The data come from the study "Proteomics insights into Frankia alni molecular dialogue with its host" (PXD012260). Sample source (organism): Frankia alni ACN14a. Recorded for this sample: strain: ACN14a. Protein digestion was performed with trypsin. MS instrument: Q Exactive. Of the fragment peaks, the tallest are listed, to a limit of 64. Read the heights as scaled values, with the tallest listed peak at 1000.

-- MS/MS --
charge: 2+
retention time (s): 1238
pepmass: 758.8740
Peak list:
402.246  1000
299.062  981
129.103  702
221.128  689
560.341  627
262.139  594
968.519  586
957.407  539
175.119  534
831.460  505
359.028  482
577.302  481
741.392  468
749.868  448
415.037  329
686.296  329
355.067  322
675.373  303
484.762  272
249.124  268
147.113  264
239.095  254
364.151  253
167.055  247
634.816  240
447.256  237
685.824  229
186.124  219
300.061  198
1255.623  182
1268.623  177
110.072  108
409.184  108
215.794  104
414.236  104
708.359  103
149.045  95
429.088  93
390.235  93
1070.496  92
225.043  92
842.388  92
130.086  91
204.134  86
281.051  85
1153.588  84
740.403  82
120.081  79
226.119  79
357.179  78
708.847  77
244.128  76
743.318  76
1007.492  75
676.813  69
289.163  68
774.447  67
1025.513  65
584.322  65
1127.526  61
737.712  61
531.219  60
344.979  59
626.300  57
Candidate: TFN[Deamidated]GQHGVDLGKDK - firm
Modifications: deamidation on N3 | Formula: C65H101N19O23 | Calculated monoisotopic mass: 1515.7318 Da | Error: +1.1 ppm | Share of listed intensity explained: 61% | Bond coverage: 12 of 13 | Protein's organism: Frankia alni
Peak assignments: 110.072 = immonium H, 120.081 = immonium F, 129.103 = y1-H2O, 130.086 = y1-NH3, 147.113 = y1, 186.124 = internal GK, 221.128 = a2, 244.128 = y2-H2O, 249.124 = b2, 262.139 = y2, 364.151 = b3, 390.235 = y3, 409.184 = internal HGVD, 414.236 = internal DLGK, 447.256 = y4, 484.762 = y9 2+, 531.219 = b5-H2O, 560.341 = y5, 577.302 = y11 2+, 626.300 = y12-NH3 2+, 634.816 = y12 2+, 675.373 = y6, 676.813 = b13-H2O 2+, 685.824 = b13 2+, 686.296 = b6, 708.359 = y13 2+, 743.318 = b7, 749.868 = prec-H2O 2+, 774.447 = y7, 831.460 = y8, 842.388 = b8, 957.407 = b9, 968.519 = y9, 1070.496 = b10, 1127.526 = b11, 1153.588 = y11, 1255.623 = b12, 1268.623 = y12